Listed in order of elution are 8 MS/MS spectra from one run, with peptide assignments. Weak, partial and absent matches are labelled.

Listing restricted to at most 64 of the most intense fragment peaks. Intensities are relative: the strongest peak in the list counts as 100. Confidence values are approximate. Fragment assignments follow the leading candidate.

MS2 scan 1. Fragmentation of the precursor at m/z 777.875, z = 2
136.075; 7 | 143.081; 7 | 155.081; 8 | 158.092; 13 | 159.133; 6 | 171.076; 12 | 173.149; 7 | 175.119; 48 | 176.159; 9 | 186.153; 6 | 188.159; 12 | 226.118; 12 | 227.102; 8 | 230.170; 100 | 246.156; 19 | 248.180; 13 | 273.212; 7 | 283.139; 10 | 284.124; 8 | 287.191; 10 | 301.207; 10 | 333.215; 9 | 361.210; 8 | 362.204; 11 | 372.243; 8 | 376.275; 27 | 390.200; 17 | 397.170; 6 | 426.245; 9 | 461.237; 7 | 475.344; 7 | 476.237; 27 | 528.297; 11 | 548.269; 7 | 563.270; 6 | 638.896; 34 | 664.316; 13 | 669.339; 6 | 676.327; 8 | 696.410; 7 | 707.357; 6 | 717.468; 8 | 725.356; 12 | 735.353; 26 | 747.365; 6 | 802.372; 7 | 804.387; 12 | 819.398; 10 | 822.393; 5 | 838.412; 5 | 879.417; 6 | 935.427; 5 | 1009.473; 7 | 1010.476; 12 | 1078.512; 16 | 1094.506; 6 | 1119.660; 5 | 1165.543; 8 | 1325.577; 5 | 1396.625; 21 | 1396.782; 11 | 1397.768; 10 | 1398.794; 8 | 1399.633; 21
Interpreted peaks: 136.08: imm Y, 158.09: y1-NH3, 175.12: y1, 230.17: tag ion, 246.16: y2, 333.22: a1, 361.21: b1, 476.24: b2, 563.27: b3, 664.32: b4, 707.36: a5, 735.35: b5, 802.37: y7-NH3, 819.40: y7, 1078.51: y10
Likeliest peptide: [+229.1629]-MDSTAPPYSEAR as its M+1 isotope
Chance of being right: 90%
Backbone bonds with an ion: 7 of 11
Residues whose order the peaks leave open: P6-E10

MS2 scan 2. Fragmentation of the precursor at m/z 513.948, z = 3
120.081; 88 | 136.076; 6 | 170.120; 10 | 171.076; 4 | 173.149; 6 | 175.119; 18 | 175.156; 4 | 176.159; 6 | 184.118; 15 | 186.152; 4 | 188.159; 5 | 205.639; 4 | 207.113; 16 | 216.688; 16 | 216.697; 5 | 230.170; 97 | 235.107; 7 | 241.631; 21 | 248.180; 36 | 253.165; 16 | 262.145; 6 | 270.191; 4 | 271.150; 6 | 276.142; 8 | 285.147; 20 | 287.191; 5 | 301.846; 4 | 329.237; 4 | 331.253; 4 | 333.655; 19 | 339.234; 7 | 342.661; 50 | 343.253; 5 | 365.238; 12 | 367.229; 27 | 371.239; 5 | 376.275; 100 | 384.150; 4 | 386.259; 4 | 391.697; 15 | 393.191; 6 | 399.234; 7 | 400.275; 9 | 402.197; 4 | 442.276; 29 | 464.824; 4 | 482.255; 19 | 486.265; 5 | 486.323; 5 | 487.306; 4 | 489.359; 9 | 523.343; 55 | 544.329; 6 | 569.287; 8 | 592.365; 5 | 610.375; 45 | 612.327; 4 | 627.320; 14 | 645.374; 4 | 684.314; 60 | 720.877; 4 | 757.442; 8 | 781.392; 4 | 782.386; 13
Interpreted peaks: 120.08: imm F, 184.12: b1++, 230.17: tag ion, 241.63: b2++, 276.14: b3-H2O++, 285.15: b3++, 333.66: b4-H2O++, 339.23: a1, 342.66: b4++, 367.23: b1, 482.26: b2, 569.29: b3, 592.37: internal-SFK[+229.1629], 684.31: b4
Likeliest peptide: [+229.1629]-HDSDFSFK[+229.1629]V
Chance of being right: 50%

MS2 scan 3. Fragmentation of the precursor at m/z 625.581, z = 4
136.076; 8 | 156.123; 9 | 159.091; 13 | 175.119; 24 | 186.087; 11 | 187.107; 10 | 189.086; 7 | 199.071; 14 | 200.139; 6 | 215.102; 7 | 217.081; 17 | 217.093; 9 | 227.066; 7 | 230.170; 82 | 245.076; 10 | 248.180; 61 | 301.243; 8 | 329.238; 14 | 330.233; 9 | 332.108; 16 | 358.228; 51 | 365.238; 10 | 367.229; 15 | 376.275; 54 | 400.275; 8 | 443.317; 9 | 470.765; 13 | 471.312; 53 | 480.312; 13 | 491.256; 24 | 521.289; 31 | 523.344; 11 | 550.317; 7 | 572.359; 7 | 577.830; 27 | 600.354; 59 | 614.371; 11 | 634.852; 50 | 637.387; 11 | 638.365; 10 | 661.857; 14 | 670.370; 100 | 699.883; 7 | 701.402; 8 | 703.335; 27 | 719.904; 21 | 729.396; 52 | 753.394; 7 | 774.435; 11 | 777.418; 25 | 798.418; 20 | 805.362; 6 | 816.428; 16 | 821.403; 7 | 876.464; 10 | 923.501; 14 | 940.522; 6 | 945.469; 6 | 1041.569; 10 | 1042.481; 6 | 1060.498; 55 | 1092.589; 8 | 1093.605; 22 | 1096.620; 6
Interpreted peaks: 136.08: imm Y, 175.12: y1, 186.09: internal-AN, 187.11: internal-DV-CO, 189.09: internal-ES-CO, 199.07: internal-ES-H2O, 215.10: internal-DV, 217.08: internal-ES, 227.07: internal-ED-H2O, 230.17: tag ion, 245.08: internal-ED, 330.23: a1, 332.11: internal-SED, 358.23: b1, 443.32: a2, 470.77: y5++, 471.31: b2, 521.29: y6++, 572.36: a3, 577.83: y7++, 600.35: b3, 634.85: y8++, 661.86: y9-NH3++, 670.37: y9++, 701.40: a4, 719.90: y10++, 729.40: b4, 777.42: y11++, 798.42: b5-H2O, 816.43: b5, 923.50: y5-NH3, 940.52: y5, 945.47: b6, 1041.57: y6, 1042.48: b7-H2O, 1060.50: b7
Likeliest peptide: [+229.1629]-QIEESEDVANLTMNK[+229.1629]YR as its M+1 isotope
Chance of being right: 99%
Backbone bonds with an ion: 13 of 16
Residues whose order the peaks leave open: M13-Y16

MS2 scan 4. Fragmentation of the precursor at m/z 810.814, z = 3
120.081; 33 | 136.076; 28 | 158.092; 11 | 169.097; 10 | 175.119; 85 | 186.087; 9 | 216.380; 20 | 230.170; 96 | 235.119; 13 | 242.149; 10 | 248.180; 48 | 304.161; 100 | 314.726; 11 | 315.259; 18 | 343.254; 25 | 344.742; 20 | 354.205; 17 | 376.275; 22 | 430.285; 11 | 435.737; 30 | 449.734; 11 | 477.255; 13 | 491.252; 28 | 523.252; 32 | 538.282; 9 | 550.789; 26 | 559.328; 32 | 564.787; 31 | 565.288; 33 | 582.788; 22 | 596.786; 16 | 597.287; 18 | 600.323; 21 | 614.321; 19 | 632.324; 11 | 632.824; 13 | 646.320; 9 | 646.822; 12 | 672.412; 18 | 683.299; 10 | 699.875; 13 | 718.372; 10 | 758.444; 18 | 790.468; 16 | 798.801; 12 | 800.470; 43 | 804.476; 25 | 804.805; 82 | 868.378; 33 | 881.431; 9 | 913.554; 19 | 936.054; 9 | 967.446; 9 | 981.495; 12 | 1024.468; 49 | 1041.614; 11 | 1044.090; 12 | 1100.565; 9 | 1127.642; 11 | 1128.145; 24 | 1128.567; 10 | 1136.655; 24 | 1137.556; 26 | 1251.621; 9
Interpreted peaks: 158.09: y1-NH3, 175.12: y1, 230.17: tag ion, 315.26: a1, 343.25: b1, 344.74: y3++, 430.29: b2, 559.33: b3, 672.41: b4, 800.47: b5, 804.48: precursor-H2O+++, 804.81: precursor-NH3+++, 913.55: b6, 936.05: y14++, 1041.61: b7, 1044.09: y16++
Likeliest peptide: [+229.1629]-LSELQIQVTALSNDK[+229.1629]RR as its M+1 isotope
Chance of being right: 99%
Backbone bonds with an ion: 9 of 16
Residues whose order the peaks leave open: V8-D14, K15-R16

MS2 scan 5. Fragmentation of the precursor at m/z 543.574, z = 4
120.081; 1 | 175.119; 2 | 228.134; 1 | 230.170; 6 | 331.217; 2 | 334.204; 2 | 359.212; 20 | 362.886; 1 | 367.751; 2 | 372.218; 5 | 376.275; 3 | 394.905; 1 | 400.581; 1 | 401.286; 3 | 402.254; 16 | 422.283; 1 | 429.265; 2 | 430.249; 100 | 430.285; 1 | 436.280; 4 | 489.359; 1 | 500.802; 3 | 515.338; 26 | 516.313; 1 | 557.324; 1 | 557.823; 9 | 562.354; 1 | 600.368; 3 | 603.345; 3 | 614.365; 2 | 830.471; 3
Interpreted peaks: 120.08: imm F, 175.12: y1, 230.17: tag ion, 334.20: b4+++, 367.75: b2++, 372.22: b5+++, 401.29: y3, 436.28: b3++, 500.80: b4++, 516.31: y4, 557.82: b5++, 603.35: y5, 614.37: b6++, 830.47: y7
Likeliest peptide: [+229.1629]-FK[+229.1629]HENIINISDILR as its M+1 isotope
Chance of being right: 99%
Backbone bonds with an ion: 10 of 13
Residues whose order the peaks leave open: F1-K2, N8-I9

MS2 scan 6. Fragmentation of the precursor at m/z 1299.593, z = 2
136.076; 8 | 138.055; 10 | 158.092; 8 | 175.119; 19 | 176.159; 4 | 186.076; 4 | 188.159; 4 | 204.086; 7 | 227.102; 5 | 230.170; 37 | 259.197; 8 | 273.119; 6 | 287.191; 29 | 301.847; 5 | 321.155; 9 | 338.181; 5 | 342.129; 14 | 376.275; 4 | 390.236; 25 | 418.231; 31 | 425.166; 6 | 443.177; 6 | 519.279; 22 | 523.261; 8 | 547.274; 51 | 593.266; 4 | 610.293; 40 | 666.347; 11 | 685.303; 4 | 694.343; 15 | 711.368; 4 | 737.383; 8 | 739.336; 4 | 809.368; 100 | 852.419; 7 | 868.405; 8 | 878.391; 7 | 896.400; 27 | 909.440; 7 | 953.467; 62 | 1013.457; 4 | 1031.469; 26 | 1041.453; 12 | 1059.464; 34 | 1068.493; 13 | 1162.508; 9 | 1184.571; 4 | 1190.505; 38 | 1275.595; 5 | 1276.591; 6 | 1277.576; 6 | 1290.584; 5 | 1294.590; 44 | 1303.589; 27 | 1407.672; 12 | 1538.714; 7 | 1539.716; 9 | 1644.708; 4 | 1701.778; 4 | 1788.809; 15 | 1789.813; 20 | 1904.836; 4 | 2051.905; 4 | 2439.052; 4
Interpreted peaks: 136.08: imm Y, 158.09: y1-NH3, 175.12: y1, 227.10: internal-PE, 230.17: tag ion, 259.20: a1, 273.12: internal-SGQ, 287.19: b1, 321.16: y2-NH3, 338.18: y2, 342.13: internal-PED, 390.24: a2, 418.23: b2, 443.18: internal-PEDT, 519.28: a3, 523.26: y4, 547.27: b3, 593.27: y5-NH3, 610.29: y5, 666.35: a4, 685.30: internal-PEDTLE, 694.34: b4, 739.34: y6, 809.37: b5, 852.42: y7, 868.41: a6, 878.39: b6-H2O, 896.40: b6, 953.47: y8, 1031.47: a7, 1041.45: b7-H2O, 1059.46: b7, 1068.49: y9, 1162.51: a8, 1190.51: b8, 1275.60: a9, 1276.59: a9 isotope, 1290.58: precursor-NH3++, 1294.59: y11, 1303.59: b9, 1407.67: y12, 1538.71: y13, 1539.72: y13 isotope, 1644.71: b12, 1701.78: y14, 1788.81: y15, 1789.81: y15 isotope
Likeliest peptide: [+229.1629]-GMEFDSYMLPEDTLESGQYR as its M+1 isotope
Chance of being right: 99%
Backbone bonds with an ion: 17 of 19
Residues whose order the peaks leave open: P10-E11, G17-Q18

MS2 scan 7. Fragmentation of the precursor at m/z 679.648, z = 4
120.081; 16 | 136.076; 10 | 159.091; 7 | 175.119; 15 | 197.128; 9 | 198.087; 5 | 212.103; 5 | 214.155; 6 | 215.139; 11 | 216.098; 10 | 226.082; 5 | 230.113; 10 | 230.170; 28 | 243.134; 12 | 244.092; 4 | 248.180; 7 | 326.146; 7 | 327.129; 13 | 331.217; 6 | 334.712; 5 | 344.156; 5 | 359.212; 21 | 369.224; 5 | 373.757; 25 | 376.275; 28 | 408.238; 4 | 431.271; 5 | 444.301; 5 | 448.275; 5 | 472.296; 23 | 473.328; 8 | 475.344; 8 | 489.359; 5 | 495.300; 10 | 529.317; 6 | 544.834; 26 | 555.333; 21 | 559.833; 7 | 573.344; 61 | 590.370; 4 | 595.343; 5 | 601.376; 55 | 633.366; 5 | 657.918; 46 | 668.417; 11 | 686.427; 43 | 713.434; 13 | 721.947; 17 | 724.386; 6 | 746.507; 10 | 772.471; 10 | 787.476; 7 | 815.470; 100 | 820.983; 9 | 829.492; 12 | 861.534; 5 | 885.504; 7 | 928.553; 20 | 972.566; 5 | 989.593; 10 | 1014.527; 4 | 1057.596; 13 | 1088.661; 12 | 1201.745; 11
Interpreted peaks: 175.12: y1, 197.13: internal-IT-H2O, 198.09: internal-NT-H2O, 212.10: internal-TQ-H2O, 215.14: internal-IT, 216.10: internal-NT, 226.08: internal-EN-H2O, 230.11: internal-TQ, 230.17: tag ion, 243.13: internal-IE, 244.09: internal-EN, 326.15: internal-NTQ-H2O, 331.22: a1, 344.16: internal-NTQ, 359.21: b1, 373.76: y4++, 431.27: y5++, 444.30: a2, 472.30: b2, 495.30: y6++, 544.83: y7++, 555.33: b3-H2O, 573.34: b3, 601.38: y8++, 657.92: y9++, 668.42: b4-H2O, 686.43: b4, 713.43: y10-NH3++, 721.95: y10++, 746.51: y4, 772.47: y11++, 787.48: a5, 815.47: b5, 820.98: y12-NH3++, 829.49: y12++, 861.53: y5, 885.50: y13-NH3++, 928.55: b6, 972.57: y6-NH3, 989.59: y6, 1057.60: b7, 1088.66: y7, 1201.75: y8
Likeliest peptide: [+229.1629]-EITIELENTQIIVQDLTK[+229.1629]R as its M+1 isotope
Chance of being right: 99%
Backbone bonds with an ion: 16 of 18
Residues whose order the peaks leave open: L16-K18

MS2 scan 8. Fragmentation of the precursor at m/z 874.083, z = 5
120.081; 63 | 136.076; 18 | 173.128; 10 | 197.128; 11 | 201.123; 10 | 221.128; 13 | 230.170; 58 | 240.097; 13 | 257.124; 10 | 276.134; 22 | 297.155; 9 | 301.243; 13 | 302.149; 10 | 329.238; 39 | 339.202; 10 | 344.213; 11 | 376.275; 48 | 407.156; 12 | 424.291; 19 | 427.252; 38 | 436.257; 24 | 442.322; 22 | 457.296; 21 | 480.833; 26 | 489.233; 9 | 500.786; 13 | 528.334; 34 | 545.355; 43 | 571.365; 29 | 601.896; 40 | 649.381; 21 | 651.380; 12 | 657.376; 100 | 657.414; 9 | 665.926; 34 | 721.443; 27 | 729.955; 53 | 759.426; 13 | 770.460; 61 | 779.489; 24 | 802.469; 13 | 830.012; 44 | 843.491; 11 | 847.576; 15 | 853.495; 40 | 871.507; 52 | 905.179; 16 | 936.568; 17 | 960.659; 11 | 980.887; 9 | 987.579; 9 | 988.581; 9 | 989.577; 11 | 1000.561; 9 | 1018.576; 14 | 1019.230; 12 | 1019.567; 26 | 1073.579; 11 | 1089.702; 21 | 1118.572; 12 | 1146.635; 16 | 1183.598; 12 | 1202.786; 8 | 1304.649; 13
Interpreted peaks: 120.08: imm F, 136.08: imm Y, 173.13: internal-VT-CO, 201.12: internal-VT, 230.17: tag ion, 257.12: internal-QQ, 276.13: internal-FQ, 344.21: b1, 376.28: y1, 407.16: internal-QYD, 424.29: y3++, 427.25: internal-LAEI, 457.30: b2, 480.83: y4++, 528.33: b3, 545.36: y5++, 601.90: y6++, 657.38: b4, 657.41: y7-NH3++, 665.93: y7++, 721.44: y8-NH3++, 729.96: y8++, 770.46: b5, 779.49: y9++, 830.01: y10++, 847.58: y3, 853.50: b6-H2O, 871.51: b6, 905.18: y20+++, 936.57: y13++, 960.66: y4, 980.89: y22+++, 1000.56: b7-H2O, 1018.58: b7, 1019.23: y23+++, 1019.57: y23+++ isotope, 1073.58: y24+++, 1089.70: y5, 1118.57: b17++, 1146.64: b8, 1202.79: y6
Likeliest peptide: [+229.1629]-NLAEITFQYDQVADRLEEQGGVTVQQIEINK[+229.1629]K[+229.1629] as its M+2 isotope
Chance of being right: 95%
Backbone bonds with an ion: 22 of 31
Residues whose order the peaks leave open: Q11-V12, A13-E17, E18-Q19, G20-V22, N30-K31

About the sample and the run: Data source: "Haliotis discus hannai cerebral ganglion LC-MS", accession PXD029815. Sample species: Haliotis discus hannai. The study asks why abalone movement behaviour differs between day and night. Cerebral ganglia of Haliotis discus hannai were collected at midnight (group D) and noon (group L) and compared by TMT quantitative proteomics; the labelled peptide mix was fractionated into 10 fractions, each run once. Recorded for this sample: run type: fraction series; material: cerebral ganglion; time of day: 00:00 (group D) and 12:00 (group L) mixed in TMT set. The digestion used trypsin. Spectra were recorded on LTQ FT using HCD fragmentation.